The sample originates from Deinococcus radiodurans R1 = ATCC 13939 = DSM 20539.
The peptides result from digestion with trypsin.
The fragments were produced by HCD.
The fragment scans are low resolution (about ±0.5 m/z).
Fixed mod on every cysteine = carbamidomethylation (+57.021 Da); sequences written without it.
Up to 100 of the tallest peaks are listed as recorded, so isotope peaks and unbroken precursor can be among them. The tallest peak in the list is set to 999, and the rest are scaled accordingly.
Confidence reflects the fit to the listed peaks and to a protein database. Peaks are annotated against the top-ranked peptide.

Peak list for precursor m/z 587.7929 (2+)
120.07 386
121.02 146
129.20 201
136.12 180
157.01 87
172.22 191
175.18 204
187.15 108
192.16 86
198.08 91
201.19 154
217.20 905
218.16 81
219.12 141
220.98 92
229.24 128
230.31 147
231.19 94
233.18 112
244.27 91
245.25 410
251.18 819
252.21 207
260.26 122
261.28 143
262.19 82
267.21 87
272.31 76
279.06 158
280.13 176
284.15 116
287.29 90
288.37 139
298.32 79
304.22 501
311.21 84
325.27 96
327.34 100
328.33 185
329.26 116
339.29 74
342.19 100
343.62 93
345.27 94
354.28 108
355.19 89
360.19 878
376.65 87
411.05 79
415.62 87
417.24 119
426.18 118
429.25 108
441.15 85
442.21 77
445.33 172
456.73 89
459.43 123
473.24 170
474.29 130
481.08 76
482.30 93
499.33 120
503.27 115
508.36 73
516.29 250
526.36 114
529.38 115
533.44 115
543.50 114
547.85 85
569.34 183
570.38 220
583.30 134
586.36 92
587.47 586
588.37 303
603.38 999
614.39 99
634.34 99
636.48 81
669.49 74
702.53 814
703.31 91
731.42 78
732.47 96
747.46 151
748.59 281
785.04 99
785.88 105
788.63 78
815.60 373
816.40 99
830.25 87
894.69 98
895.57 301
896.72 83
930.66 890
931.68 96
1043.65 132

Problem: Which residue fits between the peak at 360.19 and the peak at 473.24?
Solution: The gap equals 113.05 and corresponds to leucine or isoleucine (L/I), which has a residue mass of 113.08.

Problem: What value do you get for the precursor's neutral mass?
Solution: The expression (m/z − 1.00728) × 2 evaluates to 1173.571 Da.

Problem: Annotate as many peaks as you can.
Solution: y1 +R 175.18, y2 +E 304.22, y4 +PD 516.29, y5 +S 603.38, y6 +V 702.53, y7 +L 815.60, y8 +D 930.66, y9 +L 1043.65, b2 +ML 245.25, b3 +D 360.19, b4 +L 473.24, y4-NH3 499.33, b3-H2O 342.19, a2 217.20, a4 445.33, y8 13C 931.68

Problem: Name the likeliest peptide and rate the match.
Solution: {"MLDLVSPDER": "secure, 99%"}

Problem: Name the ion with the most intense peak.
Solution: Peak at m/z 603.38, assigned y5: the last 5 residues (SPDER), charge 1+.

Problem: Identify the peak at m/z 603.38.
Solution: For m/z 603.38, the assignment is y5: the last 5 residues (SPDER), charge 1+.

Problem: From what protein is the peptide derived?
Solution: glutaryl-CoA dehydrogenase (ETF) (DR_A0337, Q9RYH6), residues 7 to 16.

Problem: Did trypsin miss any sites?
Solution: It has none.